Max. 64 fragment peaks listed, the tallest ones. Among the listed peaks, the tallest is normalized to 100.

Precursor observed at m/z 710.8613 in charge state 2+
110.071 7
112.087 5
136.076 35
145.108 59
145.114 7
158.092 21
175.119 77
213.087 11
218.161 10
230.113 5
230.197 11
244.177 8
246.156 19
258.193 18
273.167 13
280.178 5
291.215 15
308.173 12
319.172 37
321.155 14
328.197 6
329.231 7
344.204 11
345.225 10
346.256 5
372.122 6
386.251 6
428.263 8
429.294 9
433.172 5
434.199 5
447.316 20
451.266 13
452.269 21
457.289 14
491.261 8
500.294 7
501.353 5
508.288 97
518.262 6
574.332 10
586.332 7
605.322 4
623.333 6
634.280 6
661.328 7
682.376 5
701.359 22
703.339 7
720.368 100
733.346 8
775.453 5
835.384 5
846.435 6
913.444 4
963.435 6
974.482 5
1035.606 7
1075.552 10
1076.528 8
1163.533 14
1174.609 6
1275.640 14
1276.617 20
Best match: [+144.1021]-LAQEDPDYGLR
Probability correct: 0.99
Molecular formula: C59[13C]3H97N16[15N]O21
Monoisotopic mass: 1419.7116 Da
Precursor error: -2.5 ppm
Share of listed intensity explained: 57%
Bonds covered: 8 of 10
From protein: Catalase (Cat, P24270)
Position in protein: 253-263
Organism: Mus musculus
Precursor neutral mass: 1419.708 Da
Residues the ladder does not order: P6-D7, G9-L10
Fragment ions: 720.37 -> y6, 508.29 -> y4, 175.12 -> y1, 145.11 -> whole tag, 136.08 -> Imm-Y, 701.36 -> b5, 158.09 -> y1-NH3, 258.19 -> b1, 1163.53 -> y10, 457.29 -> b3, 213.09 -> internal DP, 230.20 -> a1, 345.23 -> y3, 429.29 -> a3, 491.26 -> y4-NH3, 586.33 -> b4, 329.23 -> b2, 703.34 -> y6-NH3, 328.20 -> y3-NH3, 433.17 -> internal PDYG, 112.09 -> Imm-R-NH3, 913.44 -> b7

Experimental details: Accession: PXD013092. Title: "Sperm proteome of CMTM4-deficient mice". The material is from Mus musculus. Peptides were produced with trypsin as the protease. The instrument was Q Exactive.